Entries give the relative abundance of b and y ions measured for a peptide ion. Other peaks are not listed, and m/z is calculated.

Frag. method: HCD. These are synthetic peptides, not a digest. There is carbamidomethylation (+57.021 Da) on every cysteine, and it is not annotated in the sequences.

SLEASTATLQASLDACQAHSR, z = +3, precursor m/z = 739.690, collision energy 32
175.119 [31] = y1
201.123 [100] = b2
262.151 [33] = y2
330.166 [27] = b3
399.210 [28] = y3
401.203 [10] = b4
415.190 [6] = y7^2+
470.247 [17] = y4
472.704 [4] = y8^2+
598.306 [7] = y5
608.280 [7] = y11^2+
672.310 [12] = y12^2+
728.852 [9] = y13^2+
758.336 [15] = y6
779.376 [24] = y14^2+
814.894 [10] = y15^2+
829.373 [21] = y7
865.418 [2] = y16^2+
908.934 [4] = y17^2+
944.400 [15] = y8
944.453 [14] = y18^2+
1008.974 [4] = y19^2+
1057.484 [20] = y9
1144.516 [21] = y10
1160.579 [1] = b12
1215.553 [19] = y11
1456.696 [7] = y13
1557.744 [3] = y14

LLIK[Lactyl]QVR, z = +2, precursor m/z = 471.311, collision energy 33
175.119 [18] = y1
227.175 [23] = b2
274.187 [4] = y2
301.685 [2] = y4^2+
358.227 [11] = y5^2+
402.246 [17] = y3
414.769 [2] = y6^2+
602.362 [63] = y4
715.446 [100] = y5
828.530 [20] = y6

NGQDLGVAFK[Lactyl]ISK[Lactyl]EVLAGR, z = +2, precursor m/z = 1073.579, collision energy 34
172.072 [7] = b2
175.119 [10] = y1
232.140 [18] = y2
300.130 [14] = b3
303.178 [20] = y3
415.157 [26] = b4
416.262 [22] = y4
515.330 [19] = y5
528.241 [2] = b5
585.263 [5] = b6
644.373 [13] = y6
684.331 [6] = b7
755.368 [4] = b8
844.489 [12] = y7
902.437 [2] = b9
931.521 [57] = y8
1044.605 [45] = y9
1102.553 [2] = b10
1244.721 [43] = y10
1391.789 [58] = y11
1462.826 [100] = y12
1561.895 [18] = y13
1618.916 [53] = y14
1732.000 [10] = y15
1847.027 [9] = y16

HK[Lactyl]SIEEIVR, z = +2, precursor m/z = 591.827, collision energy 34
175.119 [13] = y1
274.187 [3] = y2
334.174 [1] = b5^2+
338.182 [43] = b2
387.271 [6] = y3
425.214 [3] = b3
516.314 [8] = y4
523.298 [2] = y8^2+
538.298 [1] = b4
645.357 [7] = y5
667.341 [2] = b5
758.441 [9] = y6
796.384 [6] = b6
845.473 [100] = y7
909.468 [4] = b7
1008.536 [1] = b8
1045.589 [56] = y8

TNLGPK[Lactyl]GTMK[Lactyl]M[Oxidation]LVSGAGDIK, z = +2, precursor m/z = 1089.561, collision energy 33
147.113 [19] = y1
216.098 [100] = b2
260.197 [24] = y2
329.182 [93] = b3
432.245 [10] = y4
560.304 [25] = y6
647.336 [47] = y7
660.320 [7] = b11^2+
746.404 [19] = y8
859.488 [12] = y9
896.963 [11] = y16^2+
925.474 [7] = y17^2+
1006.524 [11] = y10
1206.640 [15] = y11
1337.680 [12] = y12
1438.728 [8] = y13
1495.750 [20] = y14

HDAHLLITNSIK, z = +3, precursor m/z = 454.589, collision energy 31
127.050 [27] = b2^2+
147.113 [47] = y1
231.098 [56] = b4^2+
253.093 [10] = b2
260.197 [3] = y2
287.640 [37] = b5^2+
324.130 [16] = b3
344.182 [20] = b6^2+
347.229 [21] = y3
400.724 [9] = b7^2+
451.248 [7] = b8^2+
461.189 [100] = b4
508.270 [13] = b9^2+
519.819 [3] = y9^2+
562.320 [32] = y5
574.273 [27] = b5
608.328 [3] = b11^2+
612.851 [4] = y11^2+
675.404 [48] = y6
687.357 [16] = b6
788.488 [39] = y7
800.441 [13] = b7
901.489 [1] = b8
901.572 [10] = y8

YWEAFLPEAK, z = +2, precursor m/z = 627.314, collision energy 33
147.113 [11] = y1
218.150 [24] = y2
347.193 [4] = y3
350.150 [32] = b2
444.245 [100] = y4
479.193 [6] = b3
550.230 [2] = b4
557.329 [14] = y5
697.298 [1] = b5
704.398 [14] = y6
775.435 [28] = y7
904.477 [47] = y8
1090.557 [6] = y9

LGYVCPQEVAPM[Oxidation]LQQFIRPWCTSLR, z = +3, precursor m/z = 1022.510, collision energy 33
171.113 [9] = b2
175.119 [25] = y1
288.203 [8] = y2
334.176 [100] = b3
375.235 [4] = y3
433.245 [24] = b4
476.283 [4] = y4
919.445 [3] = y7
974.998 [3] = y15^2+
1122.569 [11] = b19^2+
1366.677 [6] = y22^2+

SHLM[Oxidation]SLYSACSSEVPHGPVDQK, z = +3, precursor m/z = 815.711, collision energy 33
147.113 [11] = y1
225.098 [73] = b2
275.171 [23] = y2
338.182 [37] = b3
390.198 [6] = y3
390.704 [10] = y7^2+
424.702 [2] = b7^2+
439.230 [21] = y8^2+
468.218 [6] = b8^2+
485.218 [13] = b4
489.267 [7] = y4
572.250 [8] = b5
586.320 [12] = y5
596.801 [2] = y11^2+
643.341 [55] = y6
685.334 [21] = b6
780.400 [17] = y7
848.397 [15] = b7
877.453 [100] = y8
935.429 [10] = b8
976.521 [9] = y9
1006.466 [16] = b9
1105.564 [6] = y10
1192.596 [9] = y11
1279.628 [14] = y12

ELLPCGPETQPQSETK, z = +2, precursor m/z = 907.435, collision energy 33
147.113 [29] = y1
243.134 [61] = b2
464.235 [14] = y4
681.304 [16] = y12^2+
689.346 [100] = y6
729.830 [96] = y13^2+
786.372 [16] = y14^2+
918.453 [17] = y8
1144.548 [40] = y10
1201.570 [51] = y11
1458.653 [67] = y13